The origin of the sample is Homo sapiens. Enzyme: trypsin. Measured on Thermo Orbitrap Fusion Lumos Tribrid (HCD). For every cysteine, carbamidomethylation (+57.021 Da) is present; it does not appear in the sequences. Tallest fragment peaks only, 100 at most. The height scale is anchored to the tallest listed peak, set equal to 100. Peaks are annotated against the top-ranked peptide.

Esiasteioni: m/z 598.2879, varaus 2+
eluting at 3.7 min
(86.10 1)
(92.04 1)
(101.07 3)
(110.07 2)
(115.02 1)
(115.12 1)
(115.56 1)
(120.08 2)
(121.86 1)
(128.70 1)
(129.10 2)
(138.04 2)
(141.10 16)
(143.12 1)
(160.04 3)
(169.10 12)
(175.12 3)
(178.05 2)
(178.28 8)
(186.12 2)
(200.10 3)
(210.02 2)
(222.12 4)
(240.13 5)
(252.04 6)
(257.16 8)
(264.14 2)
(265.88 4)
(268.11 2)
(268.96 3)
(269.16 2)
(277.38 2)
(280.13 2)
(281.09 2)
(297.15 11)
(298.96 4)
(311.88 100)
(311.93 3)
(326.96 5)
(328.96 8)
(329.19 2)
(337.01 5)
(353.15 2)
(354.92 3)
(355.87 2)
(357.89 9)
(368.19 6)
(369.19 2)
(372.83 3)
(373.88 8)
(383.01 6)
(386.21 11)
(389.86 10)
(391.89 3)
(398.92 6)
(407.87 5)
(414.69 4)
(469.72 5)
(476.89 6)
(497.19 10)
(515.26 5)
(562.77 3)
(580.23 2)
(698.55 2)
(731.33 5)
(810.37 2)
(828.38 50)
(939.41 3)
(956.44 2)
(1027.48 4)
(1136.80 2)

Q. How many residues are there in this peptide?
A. 12 residues in total.

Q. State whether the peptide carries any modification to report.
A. No, none.

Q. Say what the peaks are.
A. y1 175.12, y3 329.19, y4 386.21, y5 515.26, y7 731.33, y8 828.38, y8++ 414.69, y9 956.44, y10 1027.48, y11++ 562.77, b2 169.10, b3 240.13, b4 368.19, y4-NH3 369.19, y9-NH3 939.41, y9-H2O++ 469.72, b3-H2O 222.12, a2 141.10, internal PAQ 297.15, Imm-Q 101.07

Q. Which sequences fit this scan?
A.
1) APAQPSEEGPGR (99%)

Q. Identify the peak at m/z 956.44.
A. m/z 956.44 = y9; the last 9 residues (QPSEEGPGR), charge 1+.

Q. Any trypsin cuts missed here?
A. Count: 0.